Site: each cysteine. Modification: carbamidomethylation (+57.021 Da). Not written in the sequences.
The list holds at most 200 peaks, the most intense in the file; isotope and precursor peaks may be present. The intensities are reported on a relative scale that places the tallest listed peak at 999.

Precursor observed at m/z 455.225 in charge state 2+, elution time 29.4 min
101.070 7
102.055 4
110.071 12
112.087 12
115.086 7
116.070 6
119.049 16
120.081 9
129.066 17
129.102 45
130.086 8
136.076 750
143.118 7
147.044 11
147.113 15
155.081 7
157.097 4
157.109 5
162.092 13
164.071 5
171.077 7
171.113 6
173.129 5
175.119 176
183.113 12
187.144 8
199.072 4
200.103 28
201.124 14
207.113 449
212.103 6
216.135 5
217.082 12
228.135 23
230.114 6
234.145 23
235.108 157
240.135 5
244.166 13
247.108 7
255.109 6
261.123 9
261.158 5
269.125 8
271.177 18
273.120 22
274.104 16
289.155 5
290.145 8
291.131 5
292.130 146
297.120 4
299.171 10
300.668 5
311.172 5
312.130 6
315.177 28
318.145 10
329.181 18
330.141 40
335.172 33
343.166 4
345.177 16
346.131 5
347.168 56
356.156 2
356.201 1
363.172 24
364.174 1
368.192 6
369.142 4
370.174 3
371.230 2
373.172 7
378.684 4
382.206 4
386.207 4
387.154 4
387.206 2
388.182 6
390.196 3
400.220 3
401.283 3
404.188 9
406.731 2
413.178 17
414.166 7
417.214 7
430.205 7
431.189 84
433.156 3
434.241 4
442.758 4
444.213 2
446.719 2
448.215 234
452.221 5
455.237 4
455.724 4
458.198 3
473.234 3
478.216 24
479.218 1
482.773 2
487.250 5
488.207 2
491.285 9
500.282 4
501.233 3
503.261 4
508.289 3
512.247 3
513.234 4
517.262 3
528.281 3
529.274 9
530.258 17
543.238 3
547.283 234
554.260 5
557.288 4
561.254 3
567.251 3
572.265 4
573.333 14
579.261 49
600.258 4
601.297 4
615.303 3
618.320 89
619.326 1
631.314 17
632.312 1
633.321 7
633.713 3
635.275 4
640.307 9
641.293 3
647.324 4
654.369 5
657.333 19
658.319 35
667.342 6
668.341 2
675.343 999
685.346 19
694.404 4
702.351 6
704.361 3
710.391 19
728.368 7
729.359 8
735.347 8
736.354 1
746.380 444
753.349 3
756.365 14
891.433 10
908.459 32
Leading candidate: YAGAVTGDR
Chance of being right: 99%
Lower-ranked matches: none in contention
Elemental formula: C38H60N12O14
Intensity explained: 82%
Cleavages seen: 8 of 8
Measured neutral mass: 908.435 Da
Residues whose order the peaks leave open: none
Assigned peaks: 101.070 (internal AG-CO), 112.087 (immonium R-NH3), 129.066 (internal AG), 136.076 (immonium Y), 143.118 (internal AV-CO), 157.109 (y1-H2O), 171.113 (internal AV), 173.129 (internal VT-CO), 175.119 (y1), 183.113 (internal VT-H2O), 200.103 (internal AGA), 201.124 (internal VT), 207.113 (a2), 228.135 (internal GAV), 235.108 (b2), 273.120 (y2-NH3), 274.104 (internal TGD), 290.145 (y2), 292.130 (b3), 299.171 (internal AGAV), 329.181 (internal GAVT), 330.141 (y3-NH3), 347.168 (y3), 373.172 (internal VTGD), 430.205 (y4-H2O), 431.189 (y4-NH3), 448.215 (y4), 529.274 (y5-H2O), 530.258 (y5-NH3), 547.283 (y5), 601.297 (y6-NH3), 618.320 (y6), 619.326 (y6 iso1), 657.333 (y7-H2O), 658.319 (y7-NH3), 675.343 (y7), 728.368 (y8-H2O), 729.359 (y8-NH3), 746.380 (y8)

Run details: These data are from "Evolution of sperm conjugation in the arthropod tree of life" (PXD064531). Digestion was done with trypsin. Instrument for these spectra: Orbitrap Fusion Lumos.